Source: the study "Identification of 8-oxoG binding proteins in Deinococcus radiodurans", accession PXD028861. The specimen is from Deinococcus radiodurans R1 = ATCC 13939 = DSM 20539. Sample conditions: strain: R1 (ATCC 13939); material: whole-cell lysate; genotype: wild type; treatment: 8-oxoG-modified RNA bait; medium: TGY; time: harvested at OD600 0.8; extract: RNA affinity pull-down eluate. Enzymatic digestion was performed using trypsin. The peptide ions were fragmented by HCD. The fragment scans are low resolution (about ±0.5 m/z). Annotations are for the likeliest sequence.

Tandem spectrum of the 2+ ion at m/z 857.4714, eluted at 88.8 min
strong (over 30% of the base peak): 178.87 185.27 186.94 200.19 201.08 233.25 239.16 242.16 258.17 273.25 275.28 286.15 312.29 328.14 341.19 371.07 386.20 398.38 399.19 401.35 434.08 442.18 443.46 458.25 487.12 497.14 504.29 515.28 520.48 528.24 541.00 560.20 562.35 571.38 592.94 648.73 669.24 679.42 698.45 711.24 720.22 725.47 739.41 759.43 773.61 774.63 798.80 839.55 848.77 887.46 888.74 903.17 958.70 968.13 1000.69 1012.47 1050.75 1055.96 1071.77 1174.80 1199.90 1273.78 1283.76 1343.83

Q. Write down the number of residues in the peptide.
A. 16 amino acid residues.

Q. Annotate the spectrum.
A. 275.28 y2 | 560.20 y5 | 887.46 y8 | 958.70 y9 | 1071.77 y10 | 1199.90 y11 | 1343.83 y13 | 258.17 b2 | 371.07 b3 | 458.25 b4 | 515.28 b5 | 739.41 b7-17 | 848.77 prec-18^2

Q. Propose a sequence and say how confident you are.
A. {"QEISGQLAVLDTALQK": "98%"}

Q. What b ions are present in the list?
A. b2, b3, b4 and b5.

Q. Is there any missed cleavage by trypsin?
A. The peptide contains none.

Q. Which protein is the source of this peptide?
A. Uncharacterized protein (DR_B0089, Q9RZN4), residues 57 to 72.